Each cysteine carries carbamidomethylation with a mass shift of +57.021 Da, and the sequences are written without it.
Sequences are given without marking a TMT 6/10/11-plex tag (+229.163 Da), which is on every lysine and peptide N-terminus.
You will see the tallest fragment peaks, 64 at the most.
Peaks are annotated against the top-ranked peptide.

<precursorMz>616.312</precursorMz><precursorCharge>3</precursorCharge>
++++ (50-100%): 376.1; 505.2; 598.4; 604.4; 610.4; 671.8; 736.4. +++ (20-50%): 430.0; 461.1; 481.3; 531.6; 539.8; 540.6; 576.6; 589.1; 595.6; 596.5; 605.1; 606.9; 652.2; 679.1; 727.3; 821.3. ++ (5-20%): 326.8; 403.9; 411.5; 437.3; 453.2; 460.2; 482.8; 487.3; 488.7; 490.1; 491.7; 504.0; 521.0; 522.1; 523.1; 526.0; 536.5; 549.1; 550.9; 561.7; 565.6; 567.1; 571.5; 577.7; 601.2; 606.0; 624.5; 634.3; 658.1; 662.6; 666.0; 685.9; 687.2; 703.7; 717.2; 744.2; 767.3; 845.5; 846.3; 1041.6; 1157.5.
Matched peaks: y1 +K (376.1) | y2 +E (505.2) | y3 +F (652.2) | y3 2+ (326.8) | y4 +D (767.3) | b5 (821.3) | b7 2+ +SA (490.1) | b9 2+ +TD (598.4) | b10 2+ +F (671.8) | b11 2+ +E (736.4) | y3-H2O (634.3) | b7-H2O 2+ (481.3) | b8-H3PO4 2+ (491.7) | b8-H2O 2+ (531.6) | b9-H3PO4 2+ (549.1) | b11-H3PO4 2+ (687.2) | b11-H2O 2+ (727.3) | prec-H2O 3+ (610.4)
Best hit: S[Phospho]LPDVSATDFEK
Posterior probability: 75%
Not ruled out: SLPDVS[Phospho]ATDFEK [25%]
Protein match: Ketohexokinase (KHK, P50053)
Residues: 116-127
Measured neutral mass: 1845.914 Da

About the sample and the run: Organism: Homo sapiens. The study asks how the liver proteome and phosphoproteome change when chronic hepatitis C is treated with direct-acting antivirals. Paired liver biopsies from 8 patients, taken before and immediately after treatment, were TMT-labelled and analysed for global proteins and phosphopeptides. Conditions of this sample: material: liver biopsy; clinical group: chronic hepatitis C virus infection; treatment: before and after direct-acting antiviral therapy mixed in TMT plex. The mass spectrometer used for acquisition was Orbitrap Fusion. Fragment m/z values are accurate only to about 0.5.